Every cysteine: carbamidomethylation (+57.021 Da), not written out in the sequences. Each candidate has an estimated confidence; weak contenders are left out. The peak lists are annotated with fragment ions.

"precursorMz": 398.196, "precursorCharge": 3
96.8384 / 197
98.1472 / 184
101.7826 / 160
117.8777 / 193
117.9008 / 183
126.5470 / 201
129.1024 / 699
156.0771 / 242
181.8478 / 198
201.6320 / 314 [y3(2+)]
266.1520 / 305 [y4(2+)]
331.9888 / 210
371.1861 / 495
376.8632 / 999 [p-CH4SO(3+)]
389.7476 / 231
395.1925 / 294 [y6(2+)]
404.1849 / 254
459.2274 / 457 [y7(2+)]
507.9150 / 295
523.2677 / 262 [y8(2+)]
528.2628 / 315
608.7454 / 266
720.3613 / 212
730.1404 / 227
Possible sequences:
- M(+15.99)KQEEEARR: very strong, 99%
Elemental formula: C46H81N17O18S | Theoretical neutral mass: 1191.5666 Da | Intensity explained: 36% | Backbone bonds with an ion: 5 of 8 | Order taken from the database: A7-R9

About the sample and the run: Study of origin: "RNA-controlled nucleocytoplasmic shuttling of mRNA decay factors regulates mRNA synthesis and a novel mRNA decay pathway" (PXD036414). The sample material stems from Saccharomyces cerevisiae. The sample: treatment: anti-FLAG pull-down (bait Xrn1-FLAG); extract: SDS-PAGE in-gel tryptic digest. Digestion enzyme: trypsin. Instrument: Q Exactive; fragmentation: HCD.